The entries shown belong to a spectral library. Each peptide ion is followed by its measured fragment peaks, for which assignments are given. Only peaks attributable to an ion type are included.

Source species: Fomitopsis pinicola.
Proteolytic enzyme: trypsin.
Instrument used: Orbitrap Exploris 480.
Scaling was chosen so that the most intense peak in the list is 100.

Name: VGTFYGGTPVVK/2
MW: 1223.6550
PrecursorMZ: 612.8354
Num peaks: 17
120.081 45 immonium F
129.102 26 a2
130.086 13 y1-17
136.076 21 immonium Y
147.113 21 y1
157.098 27 b2
169.133 13 internal PV-28
197.128 14 internal PV
240.134 24 b3-18
246.181 25 y2
258.145 18 b3
387.206 12 b4-18
442.303 54 y4
657.393 80 y7
820.458 100 y8
967.526 28 y9
1125.604 13 y11
Certainty: 0.99

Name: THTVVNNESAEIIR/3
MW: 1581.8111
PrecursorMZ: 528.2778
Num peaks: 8
175.118 81 y1
239.114 42 b2
340.163 48 b3
401.284 40 y3
421.222 36 b4-18
530.327 65 y4
601.369 61 y5
688.397 100 y6
Certainty: 0.99